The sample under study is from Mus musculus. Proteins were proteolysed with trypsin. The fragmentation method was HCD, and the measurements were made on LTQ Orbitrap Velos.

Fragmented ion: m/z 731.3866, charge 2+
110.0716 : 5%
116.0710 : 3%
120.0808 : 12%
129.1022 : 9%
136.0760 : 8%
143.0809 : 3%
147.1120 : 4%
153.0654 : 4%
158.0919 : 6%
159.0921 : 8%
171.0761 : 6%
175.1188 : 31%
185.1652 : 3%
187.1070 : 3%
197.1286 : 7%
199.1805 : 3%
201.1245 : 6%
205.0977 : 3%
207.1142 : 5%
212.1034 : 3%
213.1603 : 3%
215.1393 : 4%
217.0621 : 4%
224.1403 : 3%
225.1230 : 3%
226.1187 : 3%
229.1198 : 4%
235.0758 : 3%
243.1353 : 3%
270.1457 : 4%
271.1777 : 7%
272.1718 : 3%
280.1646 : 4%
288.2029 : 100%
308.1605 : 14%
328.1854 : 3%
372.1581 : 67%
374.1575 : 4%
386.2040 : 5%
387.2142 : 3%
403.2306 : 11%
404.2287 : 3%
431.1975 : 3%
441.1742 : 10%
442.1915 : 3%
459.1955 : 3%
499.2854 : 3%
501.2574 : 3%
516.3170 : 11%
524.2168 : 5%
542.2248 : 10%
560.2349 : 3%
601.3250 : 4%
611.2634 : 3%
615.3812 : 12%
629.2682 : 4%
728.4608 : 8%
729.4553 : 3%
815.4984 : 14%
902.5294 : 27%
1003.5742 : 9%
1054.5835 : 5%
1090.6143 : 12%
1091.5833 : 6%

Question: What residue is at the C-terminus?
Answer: R = arginine.

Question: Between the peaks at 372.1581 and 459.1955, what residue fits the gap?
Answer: Gap 87.0374: serine (S), residue mass 87.0320.

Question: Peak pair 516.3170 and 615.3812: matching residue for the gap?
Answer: Gap 99.0642: valine (V), residue mass 99.0684.

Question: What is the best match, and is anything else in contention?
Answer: [-17.0265]-QLM[+15.9949]STSSLVLDLR
Probability correct: 0.99

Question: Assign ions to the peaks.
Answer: y2+ 288.2029, b3+ 372.1581, y1+ 175.1188, y8+ 902.5294, y7+ 815.4984, b3-CH4SO+ 308.1605, y10+ 1090.6143, y5+ 615.3812, y3+ 403.2306, y4+ 516.3170, b4-H2O+ 441.1742, b5-H2O+ 542.2248, y9+ 1003.5742, y6+ 728.4608, a2+ 197.1286, y2-NH3+ 271.1777, internal-SL 201.1245, y1-NH3+ 158.0919, b2-H2O+ 207.1142, y3-NH3+ 386.2040, internal-M[+15.9949]S-H2O 217.0621, internal-LD 229.1198, b2+ 225.1230, b4+ 459.1955, internal-M[+15.9949]S 235.0758, internal-LV-CO 185.1652, b5+ 560.2349, internal-LV 213.1603, y4-NH3+ 499.2854, a4+ 431.1975, internal-VLD 328.1854

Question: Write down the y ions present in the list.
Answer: y1, y2, y3, y4, y5, y6, y7, y8, y9 and y10.

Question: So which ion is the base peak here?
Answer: That's y2+ at m/z 288.2029, in other words the last 2 residues (LR), charge 1+.

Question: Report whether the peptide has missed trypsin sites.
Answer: No missed cleavages.